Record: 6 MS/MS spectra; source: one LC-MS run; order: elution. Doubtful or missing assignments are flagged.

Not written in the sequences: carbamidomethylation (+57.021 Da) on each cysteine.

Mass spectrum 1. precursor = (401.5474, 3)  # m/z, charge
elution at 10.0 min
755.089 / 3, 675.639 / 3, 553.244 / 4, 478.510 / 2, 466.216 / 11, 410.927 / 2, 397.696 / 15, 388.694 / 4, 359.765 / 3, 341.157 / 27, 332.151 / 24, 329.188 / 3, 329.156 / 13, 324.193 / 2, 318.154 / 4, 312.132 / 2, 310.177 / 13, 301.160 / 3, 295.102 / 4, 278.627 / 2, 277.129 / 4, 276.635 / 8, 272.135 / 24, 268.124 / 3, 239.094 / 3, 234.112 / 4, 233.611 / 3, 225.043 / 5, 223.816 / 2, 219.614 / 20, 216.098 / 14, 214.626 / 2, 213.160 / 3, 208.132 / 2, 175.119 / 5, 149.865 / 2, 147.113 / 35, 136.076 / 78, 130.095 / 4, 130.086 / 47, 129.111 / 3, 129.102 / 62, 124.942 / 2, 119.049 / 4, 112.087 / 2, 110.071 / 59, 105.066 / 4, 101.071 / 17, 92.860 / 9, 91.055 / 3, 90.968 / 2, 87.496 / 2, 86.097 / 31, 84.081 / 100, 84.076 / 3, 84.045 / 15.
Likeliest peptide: RDGHSQLVYK
Probability correct: 0.99
Calculated mass: 1201.6204 Da
Neutral mass: 1201.620 Da
Peak assignments: immonium Q-NH3 at 84.045, immonium K-NH3 at 84.081, immonium L/I at 86.097, immonium Q at 101.071, immonium H at 110.071, immonium R-NH3 at 112.087, y1-H2O at 129.102, a1 at 129.111, y1-NH3 at 130.086, immonium Y at 136.076, y1 at 147.113, int. LV at 213.160, int. SQ at 216.098, b4++ at 233.611, b5-H2O++ at 268.124, b2 at 272.135, b5++ at 277.129, a3 at 301.160, y2 at 310.177, b3-NH3 at 312.132, b3 at 329.156, b6-H2O++ at 332.151, b6++ at 341.157, b7-H2O++ at 388.694, b7++ at 397.696, b4 at 466.216, b5 at 553.244

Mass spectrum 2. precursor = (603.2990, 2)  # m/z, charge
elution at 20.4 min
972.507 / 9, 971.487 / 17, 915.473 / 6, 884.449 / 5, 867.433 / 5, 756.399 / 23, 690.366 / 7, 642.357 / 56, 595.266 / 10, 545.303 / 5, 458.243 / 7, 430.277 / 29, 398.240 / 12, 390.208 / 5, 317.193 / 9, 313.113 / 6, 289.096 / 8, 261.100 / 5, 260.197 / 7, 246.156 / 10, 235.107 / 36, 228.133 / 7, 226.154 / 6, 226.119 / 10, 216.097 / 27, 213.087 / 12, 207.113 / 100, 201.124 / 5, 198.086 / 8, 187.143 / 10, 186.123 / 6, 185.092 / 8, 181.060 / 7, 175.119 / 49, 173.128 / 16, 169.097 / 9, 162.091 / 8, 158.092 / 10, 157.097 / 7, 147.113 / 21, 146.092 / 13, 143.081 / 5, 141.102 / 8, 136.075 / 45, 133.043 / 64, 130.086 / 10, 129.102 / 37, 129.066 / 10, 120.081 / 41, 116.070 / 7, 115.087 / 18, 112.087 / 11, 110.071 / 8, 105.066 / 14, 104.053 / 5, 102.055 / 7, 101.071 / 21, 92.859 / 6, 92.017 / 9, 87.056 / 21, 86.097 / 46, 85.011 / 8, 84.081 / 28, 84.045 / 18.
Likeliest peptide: SFSQNPDLAAR
Probability correct: 0.99
Calculated mass: 1204.5836 Da
Source protein: General stress protein (EHO51_14410, A0A3G8M9A6)
Residues: 36-46
Neutral mass: 1204.583 Da
Peak assignments: immonium Q-NH3 at 84.045, immonium L/I at 86.097, immonium N at 87.056, immonium Q at 101.071, immonium R-NH3 at 112.087, int. AA-CO at 115.087, immonium F at 120.081, int. AA at 143.081, y1-NH3 at 158.092, y1 at 175.119, int. PD-CO at 185.092, int. SQ-H2O at 198.086, a2 at 207.113, int. PD at 213.087, int. SQ at 216.097, b2 at 235.107, y2 at 246.156, y3 at 317.193, y4 at 430.277, y5 at 545.303, y6 at 642.357, y7 at 756.399, y8-NH3 at 867.433, y8 at 884.449, y9 at 971.487

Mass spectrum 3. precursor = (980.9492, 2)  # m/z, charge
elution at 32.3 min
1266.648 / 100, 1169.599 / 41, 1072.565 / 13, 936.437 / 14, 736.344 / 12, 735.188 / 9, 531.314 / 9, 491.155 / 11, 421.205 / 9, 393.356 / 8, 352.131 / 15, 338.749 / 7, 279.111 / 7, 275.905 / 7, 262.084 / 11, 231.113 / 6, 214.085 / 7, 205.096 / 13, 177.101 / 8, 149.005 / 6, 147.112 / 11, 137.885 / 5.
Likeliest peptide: GFM[+15.9949]NNDPPPELSDEAALK
Probability correct: 0.90
Calculated mass: 1959.8884 Da
Source protein: MxaD family protein (LMG27198_20780, A0A9W6GU53)
Residues: 146-163
Neutral mass: 1959.884 Da
Peak assignments: y1 at 147.112, a2 at 177.101, b2 at 205.096, int. M[+15.9949]N at 262.084, b3 at 352.131, int. PPPE at 421.205, int. M[+15.9949]NND at 491.155, y5 at 531.314, y11 at 1169.599, y12 at 1266.648

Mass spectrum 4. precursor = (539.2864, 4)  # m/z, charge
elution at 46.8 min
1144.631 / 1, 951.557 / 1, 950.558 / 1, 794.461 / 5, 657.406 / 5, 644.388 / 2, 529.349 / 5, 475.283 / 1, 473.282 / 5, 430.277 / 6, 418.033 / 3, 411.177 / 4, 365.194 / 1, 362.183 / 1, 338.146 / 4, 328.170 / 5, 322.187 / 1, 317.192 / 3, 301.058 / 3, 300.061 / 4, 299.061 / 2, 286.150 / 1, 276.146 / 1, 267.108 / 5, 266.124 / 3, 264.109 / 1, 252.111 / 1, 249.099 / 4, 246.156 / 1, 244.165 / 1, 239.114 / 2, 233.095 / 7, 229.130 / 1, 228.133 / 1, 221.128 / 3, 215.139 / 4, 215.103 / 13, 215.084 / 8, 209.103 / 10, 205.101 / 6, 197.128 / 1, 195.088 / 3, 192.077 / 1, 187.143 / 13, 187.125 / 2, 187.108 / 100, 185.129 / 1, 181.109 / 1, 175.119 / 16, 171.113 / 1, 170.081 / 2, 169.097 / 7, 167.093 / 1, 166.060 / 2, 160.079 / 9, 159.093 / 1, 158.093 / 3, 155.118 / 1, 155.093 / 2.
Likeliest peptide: DVMTLAHELGHGVHQVLAAR
Probability correct: 0.99
Calculated mass: 2153.1164 Da
Neutral mass: 2153.116 Da
Peak assignments: y1-NH3 at 158.093, int. GH-CO at 167.093, int. LG at 171.113, y1 at 175.119, int. AH-CO at 181.109, int. LA at 185.129, a2 at 187.108, int. TL-CO at 187.143, int. GH at 195.088, int. TL-H2O at 197.128, int. MT-CO at 205.101, int. AH at 209.103, int. MT-H2O at 215.084, b2 at 215.103, int. TL at 215.139, int. QV at 228.133, y2-NH3 at 229.130, int. MT at 233.095, int. HE-CO at 239.114, y2 at 246.156, int. HE-H2O at 249.099, int. GHG at 252.111, int. HQ at 266.124, int. HE at 267.108, y3 at 317.192, int. LAH at 322.187, int. AHE at 338.146, int. VHQ at 365.194, y4 at 430.277, y5 at 529.349, y6 at 657.406, y7 at 794.461, y9 at 950.558, y9 iso1 at 951.557, y11 at 1144.631

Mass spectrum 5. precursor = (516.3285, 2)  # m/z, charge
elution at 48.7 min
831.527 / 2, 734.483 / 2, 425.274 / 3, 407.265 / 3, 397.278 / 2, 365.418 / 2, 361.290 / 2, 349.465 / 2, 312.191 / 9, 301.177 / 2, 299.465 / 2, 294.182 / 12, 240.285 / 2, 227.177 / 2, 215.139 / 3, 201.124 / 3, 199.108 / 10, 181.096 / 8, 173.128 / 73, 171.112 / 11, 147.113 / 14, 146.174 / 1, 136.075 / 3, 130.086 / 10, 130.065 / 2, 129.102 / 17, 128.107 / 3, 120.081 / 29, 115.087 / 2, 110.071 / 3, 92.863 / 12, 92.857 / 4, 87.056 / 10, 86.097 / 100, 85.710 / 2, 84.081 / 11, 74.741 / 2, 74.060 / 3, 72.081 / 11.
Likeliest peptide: SIPTLIIFK
Probability correct: 0.30
Competing matches: SIPTIILFK - 0.30; SIPTLILFK - 0.30
Neutral mass: 1030.642 Da
Peak assignments under the best match: immonium T at 74.060, immonium K-NH3 at 84.081, immonium L/I at 86.097, immonium F at 120.081, y1-H2O at 129.102, y1-NH3 at 130.086, y1 at 147.113, int. PT-CO at 171.112, a2 at 173.128, int. PT-H2O at 181.096, int. PT at 199.108, b2 at 201.124, int. TL at 215.139, int. LI at 227.177, y2 at 294.182, int. IPT at 312.191, y3 at 407.265, int. IPTL at 425.274, y6 at 734.483, y7 at 831.527

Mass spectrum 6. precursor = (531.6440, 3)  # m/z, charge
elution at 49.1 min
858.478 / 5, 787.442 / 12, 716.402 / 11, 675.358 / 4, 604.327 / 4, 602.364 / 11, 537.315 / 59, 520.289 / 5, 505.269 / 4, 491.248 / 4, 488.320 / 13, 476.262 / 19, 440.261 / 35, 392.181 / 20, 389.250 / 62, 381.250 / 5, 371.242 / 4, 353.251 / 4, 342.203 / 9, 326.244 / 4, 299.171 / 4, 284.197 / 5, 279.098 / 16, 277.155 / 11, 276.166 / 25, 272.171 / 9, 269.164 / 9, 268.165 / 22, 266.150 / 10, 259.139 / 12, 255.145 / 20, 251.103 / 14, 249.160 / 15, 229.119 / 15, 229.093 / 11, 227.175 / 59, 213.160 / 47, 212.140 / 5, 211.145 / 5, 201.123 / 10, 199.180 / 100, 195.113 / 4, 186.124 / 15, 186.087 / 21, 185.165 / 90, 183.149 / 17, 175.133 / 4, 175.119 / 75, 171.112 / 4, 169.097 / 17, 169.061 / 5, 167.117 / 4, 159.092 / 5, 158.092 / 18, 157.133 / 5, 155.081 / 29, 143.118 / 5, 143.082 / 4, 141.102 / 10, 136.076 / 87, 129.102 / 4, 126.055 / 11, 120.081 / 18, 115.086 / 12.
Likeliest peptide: LLGQFDLVGIPPAPR
Probability correct: 0.80
Competing matches: LLGQFDLVGLPPAPR - 0.20
Neutral mass: 1591.910 Da
Peak assignments under the best match: immonium F at 120.081, y1-NH3 at 158.092, y1 at 175.119, a2 at 199.180, b2 at 227.175, y2-NH3 at 255.145, int. PPA at 266.150, int. GIP at 268.165, y5++ at 269.164, y2 at 272.171, b3 at 284.197, int. LGQ at 299.171, y4 at 440.261, y5-NH3 at 520.289, y5 at 537.315, y13-NH3++ at 675.358, b7 at 787.442

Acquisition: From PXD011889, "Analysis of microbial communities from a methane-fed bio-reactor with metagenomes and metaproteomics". Sample conditions: organism: bioreactor microbial community (Methylocystis, Pseudoxanthomonas, Meiothermus); treatment: methane with selenate as electron acceptor. Digestion: trypsin. Instrument = Q Exactive Plus; fragmentation = HCD.